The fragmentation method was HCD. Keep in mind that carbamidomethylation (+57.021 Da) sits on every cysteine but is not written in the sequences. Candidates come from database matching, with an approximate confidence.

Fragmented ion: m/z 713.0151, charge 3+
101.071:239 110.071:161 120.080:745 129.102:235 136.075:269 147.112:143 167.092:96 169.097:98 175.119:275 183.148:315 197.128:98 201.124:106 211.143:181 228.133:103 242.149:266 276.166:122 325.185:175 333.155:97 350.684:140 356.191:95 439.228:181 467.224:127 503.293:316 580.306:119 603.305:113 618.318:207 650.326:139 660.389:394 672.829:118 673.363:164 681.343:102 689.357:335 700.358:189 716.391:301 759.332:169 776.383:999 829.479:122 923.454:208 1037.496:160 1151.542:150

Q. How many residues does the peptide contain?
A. Residues: 19.

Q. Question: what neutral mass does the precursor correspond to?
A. By the relation M = (m/z − 1.00728) × 3, M is 2136.023 Da.

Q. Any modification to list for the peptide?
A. No.

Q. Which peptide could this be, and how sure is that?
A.
- FGQETNVPLNNFSADQVTR | 0.99

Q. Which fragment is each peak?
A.
y1 175.12
y2 276.17
y4 503.29
y5 618.32
y6 689.36
y7 776.38
y8 923.45
y9 1037.50
y10 1151.54
y12^2 681.34
b3 333.16
y12-NH3^2 672.83
b7-NH3 759.33
int(PL-CO) 183.15
int(VP) 197.13
int(VT) 201.12
int(PL) 211.14
int(LN) 228.13
int(PLN) 325.19
int(PLNN) 439.23
Imm-Q 101.07
Imm-F 120.08

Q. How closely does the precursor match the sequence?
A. The m/z should be 713.0151 in theory, so the error is -0.1 ppm.